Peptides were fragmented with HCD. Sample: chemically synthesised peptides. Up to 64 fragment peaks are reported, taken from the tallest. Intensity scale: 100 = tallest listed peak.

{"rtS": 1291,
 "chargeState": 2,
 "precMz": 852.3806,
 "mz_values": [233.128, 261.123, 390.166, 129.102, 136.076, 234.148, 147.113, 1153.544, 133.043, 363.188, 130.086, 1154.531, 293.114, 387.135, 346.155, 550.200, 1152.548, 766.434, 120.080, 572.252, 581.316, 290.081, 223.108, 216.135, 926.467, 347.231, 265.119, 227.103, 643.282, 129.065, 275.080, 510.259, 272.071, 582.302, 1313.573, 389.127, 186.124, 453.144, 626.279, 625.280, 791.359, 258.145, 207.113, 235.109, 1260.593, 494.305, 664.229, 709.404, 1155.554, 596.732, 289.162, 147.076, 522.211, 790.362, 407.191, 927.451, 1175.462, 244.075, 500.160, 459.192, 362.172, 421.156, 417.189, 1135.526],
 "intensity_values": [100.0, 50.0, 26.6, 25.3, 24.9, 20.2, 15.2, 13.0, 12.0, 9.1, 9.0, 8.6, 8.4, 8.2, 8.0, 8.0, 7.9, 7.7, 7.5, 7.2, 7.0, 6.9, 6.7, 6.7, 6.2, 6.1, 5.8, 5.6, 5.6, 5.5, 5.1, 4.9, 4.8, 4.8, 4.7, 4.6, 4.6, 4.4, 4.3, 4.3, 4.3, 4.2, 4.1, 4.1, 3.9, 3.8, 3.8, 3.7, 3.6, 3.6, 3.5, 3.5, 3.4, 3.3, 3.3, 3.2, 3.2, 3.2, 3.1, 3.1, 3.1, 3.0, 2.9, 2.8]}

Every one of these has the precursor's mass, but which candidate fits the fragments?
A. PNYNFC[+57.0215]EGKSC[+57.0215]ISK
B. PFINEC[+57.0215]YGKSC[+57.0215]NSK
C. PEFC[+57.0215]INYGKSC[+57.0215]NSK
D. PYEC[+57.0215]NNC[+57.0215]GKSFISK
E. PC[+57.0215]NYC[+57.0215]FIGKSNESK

Choice D (PYEC[+57.0215]NNC[+57.0215]GKSFISK). How many b and y ions does each candidate match? 3 for A, 2 for B, 3 for C, 10 for D and 3 for E.

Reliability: 0.99
Fragment matches: {"a2": 233.128, "b2": 261.123, "b3": 390.166, "y1-H2O": 129.102, "imm(Y)": 136.076, "y2": 234.148, "y1": 147.113, "imm(C(cam))": 133.043, "y1-NH3": 130.086, "internal YE": 293.114, "internal C[+57.0215]GK": 346.155, "b4": 550.200, "y7": 766.434, "imm(F)": 120.080, "internal EC[+57.0215]": 290.081, "y2-H2O": 216.135, "y8": 926.467, "y3": 347.231, "internal YE-CO": 265.119, "internal C[+57.0215]N": 275.080, "internal EC[+57.0215]-H2O": 272.071, "internal C[+57.0215]NN": 389.127, "internal GK": 186.124, "internal YEC[+57.0215]": 453.144, "internal SF-CO": 207.113, "internal SF": 235.109, "y4": 494.305, "b5": 664.229, "b10-H2O^2+": 596.732, "a3": 362.172}